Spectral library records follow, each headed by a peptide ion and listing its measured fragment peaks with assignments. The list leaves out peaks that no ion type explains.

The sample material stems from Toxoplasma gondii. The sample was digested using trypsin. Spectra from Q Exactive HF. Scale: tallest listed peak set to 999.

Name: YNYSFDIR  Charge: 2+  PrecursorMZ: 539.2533
136.08: 999 = imm. Y
288.20: 736 = y2+
800.39: 419 = y6+
120.08: 297 = imm. F
278.11: 273 = b2+
637.33: 266 = y5+
86.10: 218 = imm. L/I
550.30: 146 = y4+
914.43: 119 = y7+
261.09: 112 = b2-NH3+
897.41: 108 = y7-NH3+
175.12: 105 = y1+
250.12: 79 = a2+
ID confidence: near certain, 99%

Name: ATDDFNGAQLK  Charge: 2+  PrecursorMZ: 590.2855
86.10: 999 = imm. L/I
630.35: 540 = y6+
145.10: 525 = a2+
173.09: 412 = b2+
120.08: 262 = imm. F
1007.48: 262 = y9+
777.43: 249 = y7+
147.11: 235 = y1+
129.10: 189 = y1-H2O+
516.31: 176 = y5+
892.45: 168 = y8+
270.11: 168 = b3-H2O+
155.08: 145 = b2-H2O+
ID confidence: near certain, 99%